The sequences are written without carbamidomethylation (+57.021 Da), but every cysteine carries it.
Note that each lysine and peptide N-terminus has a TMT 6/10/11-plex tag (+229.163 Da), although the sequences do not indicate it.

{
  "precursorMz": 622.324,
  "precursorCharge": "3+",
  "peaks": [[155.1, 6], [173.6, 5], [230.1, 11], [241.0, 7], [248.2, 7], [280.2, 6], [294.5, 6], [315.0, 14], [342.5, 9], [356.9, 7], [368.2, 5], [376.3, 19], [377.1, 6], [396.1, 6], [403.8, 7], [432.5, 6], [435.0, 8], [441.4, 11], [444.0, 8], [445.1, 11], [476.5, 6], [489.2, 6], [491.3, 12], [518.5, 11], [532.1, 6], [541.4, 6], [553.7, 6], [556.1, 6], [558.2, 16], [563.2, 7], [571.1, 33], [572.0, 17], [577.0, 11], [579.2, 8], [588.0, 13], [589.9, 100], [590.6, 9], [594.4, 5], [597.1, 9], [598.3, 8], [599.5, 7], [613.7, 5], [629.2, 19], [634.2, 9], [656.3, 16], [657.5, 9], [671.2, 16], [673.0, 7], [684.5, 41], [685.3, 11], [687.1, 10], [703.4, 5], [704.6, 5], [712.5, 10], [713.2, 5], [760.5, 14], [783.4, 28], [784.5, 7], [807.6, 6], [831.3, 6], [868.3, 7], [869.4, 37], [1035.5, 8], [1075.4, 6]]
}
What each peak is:
| m/z | ion |
|---|---|
| 376.3 | y1 +K |
| 656.3 | y3 +S(ph)I |
| 571.1 | b3 +NLN |
| 684.5 | b4 +L |
| 783.4 | b5 +V |
| 558.2 | y3-H3PO4 |
| 629.2 | y4-H3PO4 |
| 712.5 | y11-H3PO4²⁺ |
| 589.9 | precursor-H3PO4³⁺ |
| 377.1 | y1 iso1 |
| 572.0 | b3 iso1 |
| 657.5 | y3 iso1 |
| 784.5 | b5 iso1 |
Best hit: NLNLVSS(ph)TAS(ph)IK
Estimated probability: 0.45
Also possible: NLNLVS(ph)STAS(ph)IK [0.35]; NLNLVSST(ph)AS(ph)IK [0.15]
From protein: Rho GTPase-activating protein 35 (ARHGAP35, Q9NRY4); Residues: 764-775; Taxon: Homo sapiens

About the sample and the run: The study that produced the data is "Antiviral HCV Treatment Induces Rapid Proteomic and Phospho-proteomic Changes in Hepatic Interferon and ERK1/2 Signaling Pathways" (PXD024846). Taxon: Homo sapiens. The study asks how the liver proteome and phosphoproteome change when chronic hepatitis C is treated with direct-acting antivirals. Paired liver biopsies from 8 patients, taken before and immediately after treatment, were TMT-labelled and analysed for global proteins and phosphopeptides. Sample details: material: liver biopsy; clinical group: chronic hepatitis C virus infection; treatment: before and after direct-acting antiviral therapy mixed in TMT plex. The instrument was Orbitrap Fusion. Fragment m/z values are accurate only to about 0.5.